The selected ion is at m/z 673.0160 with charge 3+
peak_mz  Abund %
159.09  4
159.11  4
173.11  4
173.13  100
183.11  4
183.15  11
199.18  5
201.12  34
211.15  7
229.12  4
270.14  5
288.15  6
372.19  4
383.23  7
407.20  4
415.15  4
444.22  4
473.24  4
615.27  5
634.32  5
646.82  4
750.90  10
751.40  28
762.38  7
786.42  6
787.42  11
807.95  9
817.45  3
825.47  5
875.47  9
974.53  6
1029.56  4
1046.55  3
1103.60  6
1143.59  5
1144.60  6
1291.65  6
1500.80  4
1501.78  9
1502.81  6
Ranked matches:
1) SINDNAISVEVIQNIMEK 90%
PTMs: none | Formula: C85H145N23O31S | Theoretical neutral mass: 2016.0198 Da | Share of listed intensity explained: 48%
Marked peaks:
ion	m/z
a2	173.13
b2-H2O	183.11
b2	201.12
int VE	229.12
y3	407.20
b6	615.27
y5	634.32
y6	762.38
y7	875.47
y8	974.53

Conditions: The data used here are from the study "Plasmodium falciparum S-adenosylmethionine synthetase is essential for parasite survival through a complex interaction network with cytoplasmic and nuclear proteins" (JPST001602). Sample conditions: organism: Plasmodium falciparum; strain: NF54; extract: streptavidin pull-down of biotinylated proteins; method: nanoLC-MS/MS Orbitrap Exploris 480 DDA positive mode. Proteolytic enzyme: trypsin. These are HCD spectra.